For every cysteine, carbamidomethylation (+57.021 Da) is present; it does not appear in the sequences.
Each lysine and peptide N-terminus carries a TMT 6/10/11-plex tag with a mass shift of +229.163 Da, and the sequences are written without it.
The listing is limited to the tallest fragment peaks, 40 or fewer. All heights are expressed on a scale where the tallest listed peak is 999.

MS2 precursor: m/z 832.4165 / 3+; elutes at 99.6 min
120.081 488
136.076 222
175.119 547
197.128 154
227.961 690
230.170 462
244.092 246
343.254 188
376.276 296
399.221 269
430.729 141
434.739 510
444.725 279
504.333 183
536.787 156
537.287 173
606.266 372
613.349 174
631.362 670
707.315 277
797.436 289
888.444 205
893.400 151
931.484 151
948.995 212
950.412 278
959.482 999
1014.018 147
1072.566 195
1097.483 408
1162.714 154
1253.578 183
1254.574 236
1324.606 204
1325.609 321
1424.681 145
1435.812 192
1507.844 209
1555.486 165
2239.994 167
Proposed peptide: LSNSPCALVAGVFGWTGNMER
Assignment confidence: near certain, 99%
Mods: only the fixed ones; Mass error: -0.9 ppm; Matched intensity: 57%; Bond coverage: 13 of 20; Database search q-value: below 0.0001; Protein: Heat shock protein 83 (Gp93, Q9VAY2); Residues: 637-657; Protein's organism: Drosophila melanogaster; Residues whose order the peaks leave open: S2-S4, P5-C6, G11-V12, G17-E20
Peaks accounted for: 959.482 -> b7; 631.362 -> b4; 175.119 -> y1; 120.081 -> imm F; 230.170 -> tag ion; 1097.483 -> y9; 606.266 -> y5; 1325.609 -> y12 M+1; 950.412 -> y8; 707.315 -> y6; 1254.574 -> y11 M+1; 888.444 -> b6; 1324.606 -> y12; 1072.566 -> b8; 343.254 -> b1; 1253.578 -> y11; 613.349 -> b4-18; 893.400 -> y7; 931.484 -> a7

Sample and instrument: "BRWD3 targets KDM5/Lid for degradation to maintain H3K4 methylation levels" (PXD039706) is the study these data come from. The sample was prepared from Drosophila melanogaster. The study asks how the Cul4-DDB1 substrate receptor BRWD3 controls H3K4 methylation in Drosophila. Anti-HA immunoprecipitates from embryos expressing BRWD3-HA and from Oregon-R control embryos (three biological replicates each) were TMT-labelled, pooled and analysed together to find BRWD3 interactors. The sample: material: embryos; time: 18-24 h after egg laying; extract: anti-HA immunoprecipitation; mixed conditions: BRWD3-HA IP and Oregon-R control IP, 3 replicates each. Cleavage enzyme: trypsin. The mass spectrometer used was Orbitrap Fusion, with HCD as the fragmentation method.